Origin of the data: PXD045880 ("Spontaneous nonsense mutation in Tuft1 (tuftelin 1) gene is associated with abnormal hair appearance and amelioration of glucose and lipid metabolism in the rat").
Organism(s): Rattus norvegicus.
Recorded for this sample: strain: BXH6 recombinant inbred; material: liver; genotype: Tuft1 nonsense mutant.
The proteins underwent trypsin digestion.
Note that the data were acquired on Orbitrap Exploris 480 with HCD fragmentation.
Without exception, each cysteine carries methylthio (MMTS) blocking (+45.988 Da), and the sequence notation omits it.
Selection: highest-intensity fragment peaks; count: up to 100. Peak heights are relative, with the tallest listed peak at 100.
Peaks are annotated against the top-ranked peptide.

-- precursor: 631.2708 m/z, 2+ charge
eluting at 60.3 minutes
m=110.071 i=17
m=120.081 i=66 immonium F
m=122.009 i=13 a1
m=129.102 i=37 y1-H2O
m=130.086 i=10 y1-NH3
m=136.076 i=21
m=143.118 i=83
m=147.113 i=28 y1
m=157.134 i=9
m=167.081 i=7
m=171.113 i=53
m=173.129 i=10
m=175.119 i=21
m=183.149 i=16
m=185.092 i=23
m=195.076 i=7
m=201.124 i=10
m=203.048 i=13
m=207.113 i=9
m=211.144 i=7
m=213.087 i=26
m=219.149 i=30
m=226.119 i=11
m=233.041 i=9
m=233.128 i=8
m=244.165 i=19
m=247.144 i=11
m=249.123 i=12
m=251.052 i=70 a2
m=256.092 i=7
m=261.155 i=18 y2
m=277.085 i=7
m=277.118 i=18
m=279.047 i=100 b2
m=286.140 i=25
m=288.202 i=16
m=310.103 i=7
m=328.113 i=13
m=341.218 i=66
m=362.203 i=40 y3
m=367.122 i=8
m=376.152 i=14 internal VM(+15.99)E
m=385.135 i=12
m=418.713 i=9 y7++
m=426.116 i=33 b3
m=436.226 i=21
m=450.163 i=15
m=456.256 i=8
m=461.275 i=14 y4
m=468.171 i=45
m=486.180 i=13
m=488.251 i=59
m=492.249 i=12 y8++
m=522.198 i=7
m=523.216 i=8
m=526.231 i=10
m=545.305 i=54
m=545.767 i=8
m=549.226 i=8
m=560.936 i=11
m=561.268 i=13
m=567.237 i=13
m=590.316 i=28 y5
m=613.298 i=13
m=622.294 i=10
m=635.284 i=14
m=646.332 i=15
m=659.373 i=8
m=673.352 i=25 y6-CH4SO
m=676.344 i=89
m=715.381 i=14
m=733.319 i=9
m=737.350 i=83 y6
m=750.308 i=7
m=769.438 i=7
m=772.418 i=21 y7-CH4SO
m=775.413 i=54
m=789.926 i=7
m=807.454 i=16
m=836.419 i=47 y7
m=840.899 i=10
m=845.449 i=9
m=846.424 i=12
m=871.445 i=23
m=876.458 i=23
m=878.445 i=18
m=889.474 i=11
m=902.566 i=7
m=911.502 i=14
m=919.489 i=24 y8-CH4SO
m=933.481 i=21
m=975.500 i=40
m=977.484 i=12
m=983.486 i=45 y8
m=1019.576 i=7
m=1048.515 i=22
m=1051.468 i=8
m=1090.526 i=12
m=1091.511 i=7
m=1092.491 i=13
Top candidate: CEFVM(+15.99)EVTNK - firm
Mods: oxidation on M5
Elemental formula: C52H84N12O18S3
Bond coverage: 8 of 9
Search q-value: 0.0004
Protein's organism: Rattus norvegicus
Residues the ladder does not order: C1-E2
Probable co-eluting peptide: GLDPYNM(+15.99)LPPK [z=2] - b2 171.113, y2 244.165, b3 286.140, y3 341.218, y6 715.381, y7 878.445, y8 975.500, y9 1090.526